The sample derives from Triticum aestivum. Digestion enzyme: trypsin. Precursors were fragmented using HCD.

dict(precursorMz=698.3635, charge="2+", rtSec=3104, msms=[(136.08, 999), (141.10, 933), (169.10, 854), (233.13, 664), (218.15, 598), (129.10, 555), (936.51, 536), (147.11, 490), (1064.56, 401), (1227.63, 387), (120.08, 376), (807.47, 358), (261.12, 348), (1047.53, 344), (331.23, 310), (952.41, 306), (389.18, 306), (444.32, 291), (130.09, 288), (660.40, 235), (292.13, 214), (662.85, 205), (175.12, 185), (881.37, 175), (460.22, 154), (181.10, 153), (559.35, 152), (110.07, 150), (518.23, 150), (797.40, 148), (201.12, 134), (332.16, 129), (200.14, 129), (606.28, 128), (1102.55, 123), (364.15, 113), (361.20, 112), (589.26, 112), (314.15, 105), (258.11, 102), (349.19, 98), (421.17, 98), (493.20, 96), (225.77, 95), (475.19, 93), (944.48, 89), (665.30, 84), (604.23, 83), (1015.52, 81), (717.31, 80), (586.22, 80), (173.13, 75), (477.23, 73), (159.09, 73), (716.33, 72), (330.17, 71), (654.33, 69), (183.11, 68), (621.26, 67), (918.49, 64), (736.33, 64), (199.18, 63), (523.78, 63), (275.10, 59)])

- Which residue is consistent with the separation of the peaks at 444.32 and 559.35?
  The gap is 115.03, which matches aspartate (D), residue mass 115.03.

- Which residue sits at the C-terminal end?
  K, lysine.

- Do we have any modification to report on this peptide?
  No.

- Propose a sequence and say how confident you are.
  {"APYQEFTDILAK": 0.99}

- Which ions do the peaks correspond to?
  120.08 (immonium F), 129.10 (y1-H2O), 130.09 (y1-NH3), 136.08 (immonium Y), 141.10 (a2), 147.11 (y1), 169.10 (b2), 200.14 (y2-H2O), 201.12 (y2-NH3), 218.15 (y2), 233.13 (PY-CO internal), 258.11 (QE internal), 261.12 (PY internal), 292.13 (YQ internal), 314.15 (b3-H2O), 330.17 (TDI internal), 331.23 (y3), 332.16 (b3), 364.15 (FTD internal), 389.18 (PYQ internal), 421.17 (YQE internal), 444.32 (y4), 460.22 (b4), 477.23 (FTDI internal), 493.20 (EFTD internal), 518.23 (PYQE internal), 523.78 (y9-H2O²⁺), 559.35 (y5), 589.26 (b5), 654.33 (y11-NH3²⁺), 660.40 (y6), 662.85 (y11²⁺), 736.33 (b6), 807.47 (y7), 918.49 (y8-H2O), 936.51 (y8), 952.41 (b8), 1047.53 (y9-NH3), 1064.56 (y9), 1227.63 (y10)

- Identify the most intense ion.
  m/z 136.08 is due to immonium Y, that is, the immonium ion of tyrosine.

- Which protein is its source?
  S5 DRBM domain-containing protein (CFC21_080285, A0A9R1I2T6), residues 252 to 263; it is shared, with other genes numbering 3.

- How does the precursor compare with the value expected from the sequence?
  From the calculated m/z, 698.3614, an error of +3.1 ppm follows.

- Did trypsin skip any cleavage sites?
  No missed cleavages.